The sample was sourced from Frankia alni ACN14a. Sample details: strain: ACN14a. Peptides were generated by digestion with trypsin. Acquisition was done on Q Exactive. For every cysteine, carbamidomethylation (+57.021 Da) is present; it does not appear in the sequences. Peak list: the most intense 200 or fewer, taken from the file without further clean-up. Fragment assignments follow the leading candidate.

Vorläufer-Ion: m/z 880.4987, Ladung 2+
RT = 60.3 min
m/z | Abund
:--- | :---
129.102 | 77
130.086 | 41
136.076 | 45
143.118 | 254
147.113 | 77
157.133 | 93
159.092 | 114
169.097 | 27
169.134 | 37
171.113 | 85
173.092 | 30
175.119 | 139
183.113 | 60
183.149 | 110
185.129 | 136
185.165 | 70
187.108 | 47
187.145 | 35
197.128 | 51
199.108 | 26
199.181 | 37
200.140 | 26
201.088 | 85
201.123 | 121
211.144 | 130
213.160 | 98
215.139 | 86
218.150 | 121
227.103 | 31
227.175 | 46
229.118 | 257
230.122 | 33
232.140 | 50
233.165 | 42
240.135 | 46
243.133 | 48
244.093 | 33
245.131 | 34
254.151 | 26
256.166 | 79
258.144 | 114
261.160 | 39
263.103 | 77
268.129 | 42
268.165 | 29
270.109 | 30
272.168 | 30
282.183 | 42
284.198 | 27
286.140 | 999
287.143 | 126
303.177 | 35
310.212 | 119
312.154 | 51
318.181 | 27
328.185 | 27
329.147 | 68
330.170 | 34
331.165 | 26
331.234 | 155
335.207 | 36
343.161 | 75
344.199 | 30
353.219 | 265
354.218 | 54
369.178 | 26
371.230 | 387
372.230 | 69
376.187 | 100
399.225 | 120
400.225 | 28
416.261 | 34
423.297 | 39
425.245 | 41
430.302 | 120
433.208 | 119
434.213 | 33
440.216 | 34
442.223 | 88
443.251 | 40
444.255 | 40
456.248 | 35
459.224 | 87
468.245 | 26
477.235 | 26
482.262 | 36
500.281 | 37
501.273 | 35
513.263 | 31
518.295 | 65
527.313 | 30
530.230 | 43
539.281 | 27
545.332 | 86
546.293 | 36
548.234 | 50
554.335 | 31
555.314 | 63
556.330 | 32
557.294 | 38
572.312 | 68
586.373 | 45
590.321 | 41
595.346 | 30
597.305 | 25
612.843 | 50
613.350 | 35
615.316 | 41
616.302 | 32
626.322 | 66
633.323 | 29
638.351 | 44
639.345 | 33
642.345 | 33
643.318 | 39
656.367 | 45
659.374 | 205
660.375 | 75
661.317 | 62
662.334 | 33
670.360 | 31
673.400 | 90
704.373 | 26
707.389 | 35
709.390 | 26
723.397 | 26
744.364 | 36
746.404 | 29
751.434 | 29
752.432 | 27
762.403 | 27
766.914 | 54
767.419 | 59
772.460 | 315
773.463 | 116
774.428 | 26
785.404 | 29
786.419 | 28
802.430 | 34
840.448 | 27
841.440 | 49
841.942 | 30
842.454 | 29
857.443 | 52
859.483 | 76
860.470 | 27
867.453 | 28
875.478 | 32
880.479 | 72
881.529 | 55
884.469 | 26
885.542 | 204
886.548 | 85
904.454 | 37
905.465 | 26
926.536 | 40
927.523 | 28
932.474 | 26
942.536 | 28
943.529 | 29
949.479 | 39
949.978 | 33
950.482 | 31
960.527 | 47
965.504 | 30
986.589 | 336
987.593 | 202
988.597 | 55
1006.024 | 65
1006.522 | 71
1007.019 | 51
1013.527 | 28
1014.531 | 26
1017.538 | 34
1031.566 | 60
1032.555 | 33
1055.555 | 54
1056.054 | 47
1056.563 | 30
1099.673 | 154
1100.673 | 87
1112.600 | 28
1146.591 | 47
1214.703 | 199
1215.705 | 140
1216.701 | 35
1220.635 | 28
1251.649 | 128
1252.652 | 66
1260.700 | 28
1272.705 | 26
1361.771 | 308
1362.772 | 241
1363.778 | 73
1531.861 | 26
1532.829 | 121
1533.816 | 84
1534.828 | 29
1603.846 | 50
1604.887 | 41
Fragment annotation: 147.11 -> y(1) +K, 218.15 -> y(2) +A, 331.23 -> y(3) +L, 430.30 -> y(4) +V, 545.33 -> y(5) +D, 659.37 -> y(6) +N, 772.46 -> y(7) +L, 885.54 -> y(8) +I, 986.59 -> y(9) +T, 1099.67 -> y(10) +L, 1214.70 -> y(11) +D, 1361.77 -> y(12) +F, 229.12 -> b(2) +LD, 286.14 -> b(3) +G, 399.23 -> b(4) +I, 546.29 -> b(5) +F, 661.32 -> b(6) +D, 129.10 -> y(1)-H2O, 130.09 -> y(1)-NH3, 200.14 -> y(2)-H2O, 642.35 -> y(6)-NH3, 268.13 -> b(3)-H2O, 857.44 -> b(8)-H2O, 201.12 -> a(2), 258.14 -> a(3), 371.23 -> a(4), 518.30 -> a(5), 633.32 -> a(6), 143.12 -> internal GI-CO, 157.13 -> internal LA-CO, 171.11 -> internal GI, 185.13 -> internal LA, 185.17 -> internal VL-CO, 187.15 -> internal LT-CO, 197.13 -> internal LT-H2O, 199.18 -> internal IL-CO, 213.16 -> internal VL, 215.14 -> internal LT, 227.18 -> internal IL, 233.17 -> internal IF-CO, 261.16 -> internal IF, 263.10 -> internal FD, 284.20 -> internal VLA, 318.18 -> internal GIF, 328.19 -> internal DVL, 329.15 -> internal NDV, 343.16 -> internal LND, 376.19 -> internal IFD, 433.21 -> internal DGIF, 443.25 -> internal DLTI, 456.25 -> internal ILND, 477.24 -> internal FDLT, 230.12 -> b(2) 13C, 287.14 -> b(3) 13C, 372.23 -> a(4) 13C, 400.23 -> b(4) 13C, 434.21 -> internal DGIF 13C, 660.38 -> y(6) 13C, 773.46 -> y(7) 13C, 886.55 -> y(8) 13C, 987.59 -> y(9) 13C, 988.60 -> y(9) 13C2, 1100.67 -> y(10) 13C, 1215.71 -> y(11) 13C, 1216.70 -> y(11) 13C2, 1362.77 -> y(12) 13C, 1363.78 -> y(12) 13C2
Candidate: LDGIFDLTILNDVLAK (prob. 0.99)
Error: +3.5 ppm
Share of listed intensity explained: 56%
Protein: Conserved membrane protein (FRAAL5770, Q0RDR4)
Organism: Frankia alni
Measured neutral mass: 1758.983 Da
Stretches of unproven order: L1-D2